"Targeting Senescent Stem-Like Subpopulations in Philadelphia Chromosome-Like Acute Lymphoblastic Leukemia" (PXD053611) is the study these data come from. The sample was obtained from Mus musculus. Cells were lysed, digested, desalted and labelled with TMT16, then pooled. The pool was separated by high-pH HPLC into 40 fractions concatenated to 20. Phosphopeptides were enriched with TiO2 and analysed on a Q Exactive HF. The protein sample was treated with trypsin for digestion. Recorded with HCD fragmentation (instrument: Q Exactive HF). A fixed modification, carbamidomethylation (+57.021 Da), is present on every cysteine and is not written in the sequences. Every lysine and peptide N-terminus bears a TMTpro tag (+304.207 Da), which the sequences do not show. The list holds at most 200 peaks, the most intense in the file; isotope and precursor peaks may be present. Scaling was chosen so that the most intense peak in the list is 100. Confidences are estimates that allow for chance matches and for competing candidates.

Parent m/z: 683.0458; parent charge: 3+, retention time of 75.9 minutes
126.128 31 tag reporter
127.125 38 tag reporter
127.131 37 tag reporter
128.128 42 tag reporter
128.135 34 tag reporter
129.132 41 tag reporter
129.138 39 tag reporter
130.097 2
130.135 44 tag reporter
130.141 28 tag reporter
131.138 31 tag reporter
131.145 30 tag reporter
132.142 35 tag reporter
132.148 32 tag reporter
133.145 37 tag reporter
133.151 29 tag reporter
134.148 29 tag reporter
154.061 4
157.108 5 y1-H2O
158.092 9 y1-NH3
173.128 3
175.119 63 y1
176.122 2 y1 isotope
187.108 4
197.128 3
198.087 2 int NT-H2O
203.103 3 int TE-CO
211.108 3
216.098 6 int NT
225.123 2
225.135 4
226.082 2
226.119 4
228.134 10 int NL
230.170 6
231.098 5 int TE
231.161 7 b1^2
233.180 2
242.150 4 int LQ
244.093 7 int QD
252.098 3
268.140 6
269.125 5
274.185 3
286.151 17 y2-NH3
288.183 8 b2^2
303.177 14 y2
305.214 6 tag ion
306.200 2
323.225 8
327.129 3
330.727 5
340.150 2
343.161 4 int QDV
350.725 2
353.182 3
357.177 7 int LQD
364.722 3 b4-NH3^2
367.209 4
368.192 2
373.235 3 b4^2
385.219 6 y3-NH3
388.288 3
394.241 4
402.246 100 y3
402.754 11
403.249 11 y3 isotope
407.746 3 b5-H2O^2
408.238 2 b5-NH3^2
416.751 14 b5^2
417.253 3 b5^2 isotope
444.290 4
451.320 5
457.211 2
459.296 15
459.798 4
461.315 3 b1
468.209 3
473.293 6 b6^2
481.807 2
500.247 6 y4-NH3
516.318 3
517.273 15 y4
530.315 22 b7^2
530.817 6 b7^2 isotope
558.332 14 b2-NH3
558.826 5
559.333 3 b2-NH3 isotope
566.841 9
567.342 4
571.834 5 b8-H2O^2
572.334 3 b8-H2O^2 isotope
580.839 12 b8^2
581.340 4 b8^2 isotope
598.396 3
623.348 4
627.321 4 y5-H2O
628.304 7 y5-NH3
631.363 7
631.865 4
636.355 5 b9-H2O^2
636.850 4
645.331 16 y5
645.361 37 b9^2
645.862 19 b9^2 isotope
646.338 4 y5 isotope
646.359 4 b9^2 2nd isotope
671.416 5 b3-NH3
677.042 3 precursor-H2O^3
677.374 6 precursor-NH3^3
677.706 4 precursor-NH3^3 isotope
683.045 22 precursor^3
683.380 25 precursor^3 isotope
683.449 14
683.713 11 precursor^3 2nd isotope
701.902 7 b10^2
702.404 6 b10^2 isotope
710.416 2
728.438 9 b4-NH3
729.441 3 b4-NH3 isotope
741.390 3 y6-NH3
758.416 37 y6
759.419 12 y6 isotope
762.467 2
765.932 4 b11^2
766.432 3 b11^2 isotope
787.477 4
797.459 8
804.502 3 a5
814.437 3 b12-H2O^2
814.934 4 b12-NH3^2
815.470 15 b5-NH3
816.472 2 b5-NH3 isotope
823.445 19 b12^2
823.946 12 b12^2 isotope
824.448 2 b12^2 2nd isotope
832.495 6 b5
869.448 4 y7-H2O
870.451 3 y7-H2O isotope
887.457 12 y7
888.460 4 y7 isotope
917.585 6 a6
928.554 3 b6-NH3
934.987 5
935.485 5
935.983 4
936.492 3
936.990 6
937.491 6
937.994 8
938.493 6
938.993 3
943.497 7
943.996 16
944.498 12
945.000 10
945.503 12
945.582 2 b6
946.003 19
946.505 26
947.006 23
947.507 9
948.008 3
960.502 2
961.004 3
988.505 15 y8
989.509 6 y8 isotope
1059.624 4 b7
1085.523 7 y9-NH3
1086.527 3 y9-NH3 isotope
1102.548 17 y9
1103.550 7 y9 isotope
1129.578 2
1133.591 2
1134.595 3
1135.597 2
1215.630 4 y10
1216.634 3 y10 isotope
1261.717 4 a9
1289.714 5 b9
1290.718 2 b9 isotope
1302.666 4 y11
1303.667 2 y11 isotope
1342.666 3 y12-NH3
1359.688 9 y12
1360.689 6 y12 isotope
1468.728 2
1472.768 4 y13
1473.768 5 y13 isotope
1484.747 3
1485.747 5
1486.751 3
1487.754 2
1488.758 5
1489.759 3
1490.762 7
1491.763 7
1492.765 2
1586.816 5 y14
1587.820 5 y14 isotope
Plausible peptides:
- RNLGSINTELQDVQR | confident
Modifications: only the fixed ones
Molecular formula: C79[13C]7H148N26[15N]2O29
Calculated mass: 2046.1143 Da
Precursor mass error: +0.6 ppm
Share of listed intensity explained: 76%
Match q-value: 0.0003
Taxon: Mus musculus